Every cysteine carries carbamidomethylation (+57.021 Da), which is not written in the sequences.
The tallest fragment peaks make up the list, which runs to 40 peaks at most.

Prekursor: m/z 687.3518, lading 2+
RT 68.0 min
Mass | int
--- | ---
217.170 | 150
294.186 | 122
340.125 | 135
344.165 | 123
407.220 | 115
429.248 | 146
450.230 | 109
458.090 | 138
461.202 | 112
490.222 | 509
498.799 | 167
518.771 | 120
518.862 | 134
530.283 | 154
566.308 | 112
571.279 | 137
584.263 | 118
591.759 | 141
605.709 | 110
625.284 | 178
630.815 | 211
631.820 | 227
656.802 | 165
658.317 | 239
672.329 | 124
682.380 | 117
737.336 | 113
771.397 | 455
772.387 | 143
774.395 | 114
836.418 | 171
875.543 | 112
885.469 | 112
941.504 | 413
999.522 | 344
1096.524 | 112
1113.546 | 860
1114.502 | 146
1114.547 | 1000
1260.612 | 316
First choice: IFN(+0.98)GGILSNYFK
Reliability: 0.40
Measured neutral mass: 1372.689 Da
Peak annotations:
m/z 294.186: y2
m/z 490.222: b5
m/z 571.279: y4
m/z 630.815: y11++
m/z 658.317: y5
m/z 771.397: y6
m/z 941.504: y8
m/z 1096.524: y10-NH3
m/z 1113.546: y10
m/z 1114.547: y10 isotope
m/z 1260.612: y11

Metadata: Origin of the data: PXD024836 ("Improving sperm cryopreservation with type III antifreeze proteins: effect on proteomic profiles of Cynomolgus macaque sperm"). Experimental condition: organism: Macaca fascicularis; material: sperm. The digestion used trypsin. For these measurements the instrument was timsTOF Pro.